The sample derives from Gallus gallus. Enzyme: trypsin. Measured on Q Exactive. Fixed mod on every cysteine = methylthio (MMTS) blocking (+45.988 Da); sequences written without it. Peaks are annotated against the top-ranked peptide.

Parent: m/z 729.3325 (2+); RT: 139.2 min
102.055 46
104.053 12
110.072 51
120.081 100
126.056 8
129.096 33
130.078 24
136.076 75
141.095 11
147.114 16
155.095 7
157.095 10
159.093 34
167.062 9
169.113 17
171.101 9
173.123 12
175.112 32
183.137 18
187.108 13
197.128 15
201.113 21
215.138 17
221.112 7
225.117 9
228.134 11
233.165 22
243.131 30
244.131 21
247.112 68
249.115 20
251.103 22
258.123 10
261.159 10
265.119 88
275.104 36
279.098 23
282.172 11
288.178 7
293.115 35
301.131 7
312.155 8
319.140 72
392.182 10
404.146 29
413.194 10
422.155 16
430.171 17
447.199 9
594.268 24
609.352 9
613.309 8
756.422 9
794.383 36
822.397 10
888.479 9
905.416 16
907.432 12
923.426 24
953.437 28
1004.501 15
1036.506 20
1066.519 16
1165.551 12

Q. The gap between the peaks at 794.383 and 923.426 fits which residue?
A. Gap: 129.043 | Match: glutamate (E) | Residue mass: 129.043

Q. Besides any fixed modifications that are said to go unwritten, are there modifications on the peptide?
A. None.

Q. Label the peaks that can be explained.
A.
319.140  y2
447.199  y3
594.268  y4
794.383  y6
923.426  y7
1036.506  y8
1165.551  y9
293.115  b2
422.155  b3
301.131  y2-18
430.171  y3-17
905.416  y7-18
275.104  b2-18
404.146  b3-18
102.055  a1
265.119  a2
233.165  LF-28 internal
261.159  LF internal
413.194  FQH internal
110.072  immonium H
120.081  immonium F
136.076  immonium Y

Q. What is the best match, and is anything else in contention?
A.
  EYELESLFQHY: 0.99

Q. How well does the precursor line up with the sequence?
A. The m/z should be 729.3328 in theory, so the error is -0.4 ppm.